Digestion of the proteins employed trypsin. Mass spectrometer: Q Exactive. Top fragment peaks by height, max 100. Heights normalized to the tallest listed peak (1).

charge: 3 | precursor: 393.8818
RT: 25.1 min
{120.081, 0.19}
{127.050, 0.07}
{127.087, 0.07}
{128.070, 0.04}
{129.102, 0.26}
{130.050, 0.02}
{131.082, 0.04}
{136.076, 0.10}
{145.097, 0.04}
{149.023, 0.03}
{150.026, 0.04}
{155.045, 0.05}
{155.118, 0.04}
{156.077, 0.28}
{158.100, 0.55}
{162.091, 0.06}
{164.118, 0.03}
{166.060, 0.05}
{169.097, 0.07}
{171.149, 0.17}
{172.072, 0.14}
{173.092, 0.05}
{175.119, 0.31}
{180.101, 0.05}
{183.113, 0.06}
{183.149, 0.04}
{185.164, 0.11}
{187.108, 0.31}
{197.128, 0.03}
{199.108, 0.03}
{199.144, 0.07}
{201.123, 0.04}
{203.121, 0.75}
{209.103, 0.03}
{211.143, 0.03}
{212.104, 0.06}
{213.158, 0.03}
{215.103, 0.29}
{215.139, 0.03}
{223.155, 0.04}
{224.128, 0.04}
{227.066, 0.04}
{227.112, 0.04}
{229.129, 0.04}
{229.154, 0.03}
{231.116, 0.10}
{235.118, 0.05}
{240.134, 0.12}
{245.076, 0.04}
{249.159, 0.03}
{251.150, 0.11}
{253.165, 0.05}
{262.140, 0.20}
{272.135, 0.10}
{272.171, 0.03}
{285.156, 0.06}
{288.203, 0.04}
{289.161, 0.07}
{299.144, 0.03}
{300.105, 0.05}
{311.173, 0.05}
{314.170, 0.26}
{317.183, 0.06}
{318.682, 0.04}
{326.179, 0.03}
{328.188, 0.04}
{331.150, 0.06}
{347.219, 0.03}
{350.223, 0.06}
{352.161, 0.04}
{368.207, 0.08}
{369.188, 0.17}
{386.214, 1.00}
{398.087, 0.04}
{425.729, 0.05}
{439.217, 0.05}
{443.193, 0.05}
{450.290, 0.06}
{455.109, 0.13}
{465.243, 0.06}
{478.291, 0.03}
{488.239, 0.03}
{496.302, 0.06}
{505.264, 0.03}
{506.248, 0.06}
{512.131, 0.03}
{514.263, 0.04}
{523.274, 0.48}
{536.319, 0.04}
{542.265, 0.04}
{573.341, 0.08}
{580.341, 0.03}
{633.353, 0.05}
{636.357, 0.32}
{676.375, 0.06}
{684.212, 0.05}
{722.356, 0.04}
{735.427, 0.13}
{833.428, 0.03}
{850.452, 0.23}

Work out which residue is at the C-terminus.
R (arginine).

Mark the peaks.
- 175.119: y1
- 289.161: y2
- 386.214: y3
- 523.274: y4
- 262.140: y4^2+
- 636.357: y5
- 318.682: y5^2+
- 735.427: y6
- 850.452: y7
- 425.729: y7^2+
- 231.116: b2
- 272.135: y2-17
- 369.188: y3-17
- 505.264: y4-18
- 506.248: y4-17
- 833.428: y7-17
- 203.121: a2
- 314.170: internal-VVD
- 328.188: internal-DVL
- 465.243: internal-DVLH

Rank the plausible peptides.
MVVDVLHPNR
How sure: firm